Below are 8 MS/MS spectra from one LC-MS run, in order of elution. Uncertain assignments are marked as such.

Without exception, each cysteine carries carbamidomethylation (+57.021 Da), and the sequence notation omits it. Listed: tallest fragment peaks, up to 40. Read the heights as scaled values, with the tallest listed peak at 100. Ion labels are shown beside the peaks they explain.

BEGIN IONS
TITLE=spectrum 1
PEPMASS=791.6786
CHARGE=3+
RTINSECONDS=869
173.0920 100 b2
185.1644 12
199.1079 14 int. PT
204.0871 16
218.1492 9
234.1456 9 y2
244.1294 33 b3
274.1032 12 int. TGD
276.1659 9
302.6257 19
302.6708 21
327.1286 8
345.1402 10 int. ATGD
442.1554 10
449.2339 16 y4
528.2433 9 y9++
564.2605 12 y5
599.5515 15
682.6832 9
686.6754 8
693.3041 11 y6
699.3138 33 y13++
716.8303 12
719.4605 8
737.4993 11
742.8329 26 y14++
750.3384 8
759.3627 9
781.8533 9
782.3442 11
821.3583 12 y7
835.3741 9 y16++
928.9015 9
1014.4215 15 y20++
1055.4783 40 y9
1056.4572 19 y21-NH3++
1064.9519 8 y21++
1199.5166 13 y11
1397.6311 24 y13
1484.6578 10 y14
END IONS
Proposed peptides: {"TAATGDAN(deam)ANSPTGSPHQEDQSSK picked at isotope +1": "moderate, 80%", "TAATGDANAN(deam)SPTGSPHQEDQSSK picked at isotope +1": "very low, 10%"}
Protein's organism: Echinococcus multilocularis

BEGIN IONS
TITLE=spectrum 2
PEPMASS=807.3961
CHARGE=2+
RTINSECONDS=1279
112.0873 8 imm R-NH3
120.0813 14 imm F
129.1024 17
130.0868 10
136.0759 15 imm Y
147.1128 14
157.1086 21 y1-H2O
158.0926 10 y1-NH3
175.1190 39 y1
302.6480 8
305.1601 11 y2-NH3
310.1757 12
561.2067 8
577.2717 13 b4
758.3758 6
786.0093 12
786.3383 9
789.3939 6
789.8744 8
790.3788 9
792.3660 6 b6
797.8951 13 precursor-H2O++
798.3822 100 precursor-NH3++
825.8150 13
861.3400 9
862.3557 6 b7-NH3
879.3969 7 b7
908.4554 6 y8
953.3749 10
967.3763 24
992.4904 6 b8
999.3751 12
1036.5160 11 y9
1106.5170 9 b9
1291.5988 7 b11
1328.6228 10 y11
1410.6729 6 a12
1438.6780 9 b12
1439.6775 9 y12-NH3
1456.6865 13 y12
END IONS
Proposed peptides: {"RQYEQSSLNNAFR picked at isotope +1": "very high, 99%"}
Mods: none | Backbone bonds with an ion: 10 of 12 | Protein's organism: Echinococcus multilocularis

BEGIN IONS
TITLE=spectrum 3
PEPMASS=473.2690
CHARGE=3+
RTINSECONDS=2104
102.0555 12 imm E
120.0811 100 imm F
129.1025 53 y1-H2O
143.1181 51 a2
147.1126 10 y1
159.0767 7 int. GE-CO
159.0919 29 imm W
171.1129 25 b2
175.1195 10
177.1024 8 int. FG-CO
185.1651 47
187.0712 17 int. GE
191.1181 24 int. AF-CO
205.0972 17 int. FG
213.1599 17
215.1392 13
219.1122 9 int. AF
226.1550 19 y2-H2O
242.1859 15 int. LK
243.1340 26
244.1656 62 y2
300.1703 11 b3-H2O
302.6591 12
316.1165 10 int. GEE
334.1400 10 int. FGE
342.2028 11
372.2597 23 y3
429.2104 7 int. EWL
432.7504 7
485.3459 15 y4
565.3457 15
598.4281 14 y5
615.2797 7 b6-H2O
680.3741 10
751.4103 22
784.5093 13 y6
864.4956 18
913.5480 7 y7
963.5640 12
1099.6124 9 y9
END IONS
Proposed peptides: {"VAFGEEWLLKPK picked at isotope +1": "very high, 99%"}
Mods: none | Backbone bonds with an ion: 9 of 11 | Protein's organism: Echinococcus multilocularis

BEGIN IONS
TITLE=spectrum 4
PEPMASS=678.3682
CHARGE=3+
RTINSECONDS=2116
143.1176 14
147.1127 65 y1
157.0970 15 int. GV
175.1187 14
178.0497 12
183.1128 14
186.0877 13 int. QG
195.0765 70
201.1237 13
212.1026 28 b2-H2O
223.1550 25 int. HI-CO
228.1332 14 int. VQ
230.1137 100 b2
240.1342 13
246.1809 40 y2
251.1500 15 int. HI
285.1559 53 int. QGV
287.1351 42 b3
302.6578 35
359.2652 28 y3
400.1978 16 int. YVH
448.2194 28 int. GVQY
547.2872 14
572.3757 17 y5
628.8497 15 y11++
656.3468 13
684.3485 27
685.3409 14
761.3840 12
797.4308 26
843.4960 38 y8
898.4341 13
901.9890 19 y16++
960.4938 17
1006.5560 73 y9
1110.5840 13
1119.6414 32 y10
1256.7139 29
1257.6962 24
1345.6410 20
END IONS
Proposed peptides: {"TQGVQYVHIYGVDNVLVK picked at isotope +1": "very high, 99%"}
Mods: none | Backbone bonds with an ion: 10 of 17 | Protein's organism: Echinococcus multilocularis

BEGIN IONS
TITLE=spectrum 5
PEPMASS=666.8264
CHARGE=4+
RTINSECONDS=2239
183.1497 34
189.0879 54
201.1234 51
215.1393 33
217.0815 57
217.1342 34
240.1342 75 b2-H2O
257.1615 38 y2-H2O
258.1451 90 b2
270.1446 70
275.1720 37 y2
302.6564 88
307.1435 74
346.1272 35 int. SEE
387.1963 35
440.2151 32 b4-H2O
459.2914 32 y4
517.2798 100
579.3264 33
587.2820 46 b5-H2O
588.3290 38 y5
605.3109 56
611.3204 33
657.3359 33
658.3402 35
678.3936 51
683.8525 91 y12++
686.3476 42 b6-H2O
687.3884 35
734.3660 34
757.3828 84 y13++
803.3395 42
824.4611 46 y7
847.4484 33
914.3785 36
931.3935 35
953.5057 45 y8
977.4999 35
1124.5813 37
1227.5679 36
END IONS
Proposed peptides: {"EKEAFVTSEEFGQDLEHVEALQK picked at isotope +1": "high, 90%"}
Mods: none | Backbone bonds with an ion: 8 of 22 | Protein's organism: Echinococcus multilocularis

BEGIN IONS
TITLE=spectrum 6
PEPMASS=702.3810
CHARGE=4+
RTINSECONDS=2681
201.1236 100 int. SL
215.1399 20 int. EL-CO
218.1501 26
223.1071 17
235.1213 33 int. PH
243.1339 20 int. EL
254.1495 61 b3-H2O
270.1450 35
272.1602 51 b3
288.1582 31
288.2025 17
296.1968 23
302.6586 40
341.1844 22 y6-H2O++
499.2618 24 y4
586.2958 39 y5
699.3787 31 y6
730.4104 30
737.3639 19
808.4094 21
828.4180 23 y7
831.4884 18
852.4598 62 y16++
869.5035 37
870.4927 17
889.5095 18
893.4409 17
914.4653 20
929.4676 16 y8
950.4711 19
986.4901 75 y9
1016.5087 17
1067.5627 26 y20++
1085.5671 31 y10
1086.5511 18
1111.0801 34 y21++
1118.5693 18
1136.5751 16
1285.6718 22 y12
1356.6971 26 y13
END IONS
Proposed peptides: {"IASLSLSSTELPHLASIVGTELSHNTK picked at isotope +1": "very high, 98%"}
Mods: none | Backbone bonds with an ion: 13 of 26 | Protein's organism: Echinococcus multilocularis

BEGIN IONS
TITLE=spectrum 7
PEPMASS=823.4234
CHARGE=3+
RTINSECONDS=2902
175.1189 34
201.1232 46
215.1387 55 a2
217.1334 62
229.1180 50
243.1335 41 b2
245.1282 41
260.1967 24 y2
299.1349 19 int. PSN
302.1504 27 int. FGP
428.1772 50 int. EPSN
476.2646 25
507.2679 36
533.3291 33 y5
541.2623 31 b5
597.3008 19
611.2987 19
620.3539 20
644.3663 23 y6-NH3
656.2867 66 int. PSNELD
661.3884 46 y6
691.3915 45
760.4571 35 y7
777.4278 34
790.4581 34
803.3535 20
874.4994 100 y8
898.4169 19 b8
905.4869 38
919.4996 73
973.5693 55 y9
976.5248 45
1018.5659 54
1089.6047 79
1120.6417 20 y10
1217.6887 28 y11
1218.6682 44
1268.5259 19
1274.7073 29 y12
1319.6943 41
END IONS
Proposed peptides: {"IEPSNELDFFGPFVNVQSSVIK picked at isotope +2": "very high, 99%"}
Mods: none | Backbone bonds with an ion: 12 of 21 | Protein's organism: Echinococcus multilocularis

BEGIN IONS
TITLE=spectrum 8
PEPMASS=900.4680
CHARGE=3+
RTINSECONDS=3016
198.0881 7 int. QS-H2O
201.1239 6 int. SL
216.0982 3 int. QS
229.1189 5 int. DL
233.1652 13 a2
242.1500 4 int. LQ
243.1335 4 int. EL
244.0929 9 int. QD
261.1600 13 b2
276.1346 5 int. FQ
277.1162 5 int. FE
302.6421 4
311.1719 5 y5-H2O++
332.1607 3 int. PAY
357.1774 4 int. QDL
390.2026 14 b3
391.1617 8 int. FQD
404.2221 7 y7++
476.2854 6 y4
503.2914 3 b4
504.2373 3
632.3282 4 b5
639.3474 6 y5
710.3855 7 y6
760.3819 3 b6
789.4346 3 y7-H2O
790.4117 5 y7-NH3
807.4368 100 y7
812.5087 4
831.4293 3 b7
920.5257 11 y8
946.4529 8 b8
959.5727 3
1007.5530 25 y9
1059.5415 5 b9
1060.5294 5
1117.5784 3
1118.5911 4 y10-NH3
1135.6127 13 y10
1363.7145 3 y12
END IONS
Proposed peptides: {"LFELEQADLFQDLQSLPAYSTIR picked at isotope +2": "very high, 99%"}
Mods: none | Backbone bonds with an ion: 16 of 22 | Protein's organism: Echinococcus multilocularis

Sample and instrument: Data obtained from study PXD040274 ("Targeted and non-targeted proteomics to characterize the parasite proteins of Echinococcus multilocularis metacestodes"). The sample was taken from Echinococcus multilocularis. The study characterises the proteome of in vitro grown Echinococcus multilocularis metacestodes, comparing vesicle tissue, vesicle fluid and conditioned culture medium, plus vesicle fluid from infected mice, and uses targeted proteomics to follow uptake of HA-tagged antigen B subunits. The peptides result from digestion with trypsin. Fragmentation was carried out by HCD.